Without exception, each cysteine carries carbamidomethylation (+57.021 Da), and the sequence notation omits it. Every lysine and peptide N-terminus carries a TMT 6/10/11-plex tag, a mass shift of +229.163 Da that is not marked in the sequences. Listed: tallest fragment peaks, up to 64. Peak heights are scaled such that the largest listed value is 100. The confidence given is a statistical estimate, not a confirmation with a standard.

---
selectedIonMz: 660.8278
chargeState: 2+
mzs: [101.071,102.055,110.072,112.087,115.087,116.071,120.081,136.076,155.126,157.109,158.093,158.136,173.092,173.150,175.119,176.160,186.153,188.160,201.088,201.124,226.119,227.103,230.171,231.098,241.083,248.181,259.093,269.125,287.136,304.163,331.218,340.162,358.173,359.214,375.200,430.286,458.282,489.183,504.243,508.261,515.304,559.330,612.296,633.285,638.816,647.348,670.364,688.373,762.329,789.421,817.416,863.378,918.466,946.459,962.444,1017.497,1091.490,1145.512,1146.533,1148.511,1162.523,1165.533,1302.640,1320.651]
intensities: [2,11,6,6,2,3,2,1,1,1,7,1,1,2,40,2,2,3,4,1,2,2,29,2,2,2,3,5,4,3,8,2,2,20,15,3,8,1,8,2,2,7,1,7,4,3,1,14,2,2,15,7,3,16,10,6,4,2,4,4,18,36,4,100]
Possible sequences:
* EVTEEEAER	almost certain, 99%
Mods: only the fixed ones | Monoisotopic mass: 1319.6408 Da | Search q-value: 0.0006 | From protein: Centrosomal protein of 131 kDa (CEP131, Q9UPN4) | Residues: 255-263
What each peak is: 175.119 is y1, 304.163 is y2, 375.200 is y3, 504.243 is y4, 633.285 is y5, 762.329 is y6, 863.378 is y7, 962.444 is y8, 359.214 is b1, 458.282 is b2, 559.330 is b3, 688.373 is b4, 817.416 is b5, 946.459 is b6, 1017.497 is b7, 1146.533 is b8, 157.109 is y1-H2O, 158.093 is y1-NH3, 287.136 is y2-NH3, 358.173 is y3-NH3, 670.364 is b4-H2O, 331.218 is a1, 430.286 is a2, 789.421 is a5, 918.466 is a6, 1320.651 is p, 173.092 is internal EA-CO, 201.088 is internal EA, 201.124 is internal VT, 231.098 is internal TE, 241.083 is internal EE-H2O, 259.093 is internal EE, 489.183 is internal TEEE, 102.055 is E immonium, 112.087 is R-NH3 immonium, 230.171 is intact tag

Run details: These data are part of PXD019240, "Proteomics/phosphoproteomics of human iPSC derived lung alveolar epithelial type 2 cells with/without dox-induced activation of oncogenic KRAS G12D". Biological source: Homo sapiens. Digestion: trypsin. Source instrument: Q Exactive HF-X. Fragment m/z values are singly charged equivalents where a charge could be assigned, and as recorded otherwise.